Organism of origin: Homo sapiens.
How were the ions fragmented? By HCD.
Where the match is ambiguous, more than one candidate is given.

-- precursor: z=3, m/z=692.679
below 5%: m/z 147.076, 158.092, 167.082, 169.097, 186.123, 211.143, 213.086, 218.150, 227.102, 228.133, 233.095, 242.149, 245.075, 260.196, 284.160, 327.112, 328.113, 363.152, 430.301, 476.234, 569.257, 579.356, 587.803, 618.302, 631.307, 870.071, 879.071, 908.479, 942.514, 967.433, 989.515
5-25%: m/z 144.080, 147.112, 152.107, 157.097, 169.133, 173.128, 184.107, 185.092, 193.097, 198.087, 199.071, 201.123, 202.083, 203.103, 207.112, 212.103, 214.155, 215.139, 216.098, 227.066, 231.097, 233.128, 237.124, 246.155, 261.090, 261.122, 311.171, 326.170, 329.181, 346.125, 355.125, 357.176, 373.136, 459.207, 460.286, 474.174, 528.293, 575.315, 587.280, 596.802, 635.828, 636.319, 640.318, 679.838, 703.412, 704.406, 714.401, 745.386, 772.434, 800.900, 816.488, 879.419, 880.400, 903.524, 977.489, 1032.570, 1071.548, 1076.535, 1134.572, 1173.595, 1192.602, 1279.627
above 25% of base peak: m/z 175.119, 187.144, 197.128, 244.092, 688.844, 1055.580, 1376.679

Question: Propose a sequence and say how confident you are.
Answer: LTEDQLPSC(cam)ESLKDTIAR
Confidence: near certain

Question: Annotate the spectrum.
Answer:
- PS-CO internal, 157.097
- y1-NH3+, 158.092
- PS-H2O internal, 167.082
- SL-CO internal, 173.128
- y1+, 175.119
- PS internal, 185.092
- a2+, 187.144
- b2-H2O+, 197.128
- SL internal, 201.123
- TE-CO internal, 203.103
- LP internal, 211.143
- TE-H2O internal, 213.086
- QL-CO internal, 214.155
- b2+, 215.139
- DQ-CO internal, 216.098
- ED-H2O internal, 227.066
- TE internal, 231.097
- QL internal, 242.149
- DQ internal, 244.092
- ED internal, 245.075
- y2+, 246.155
- b3-H2O+, 326.170
- TED-H2O internal, 328.113
- TED internal, 346.125
- EDQ-H2O internal, 355.125
- DQL internal, 357.176
- EDQ internal, 373.136
- b4+, 459.207
- y4+, 460.286
- b5-H2O+, 569.257
- y5+, 575.315
- y10++, 596.802
- y11-H2O++, 631.307
- y11++, 640.318
- y12-H2O++, 679.838
- y12++, 688.844
- y6+, 703.412
- y13++, 745.386
- y14-NH3++, 800.900
- y7+, 816.488
- y8+, 903.524
- y9+, 1032.570
- y10+, 1192.602
- y11+, 1279.627
- y12+, 1376.679

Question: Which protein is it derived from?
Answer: Phosphoglycerate mutase 1 (PGAM1, P18669), residues 145 to 162.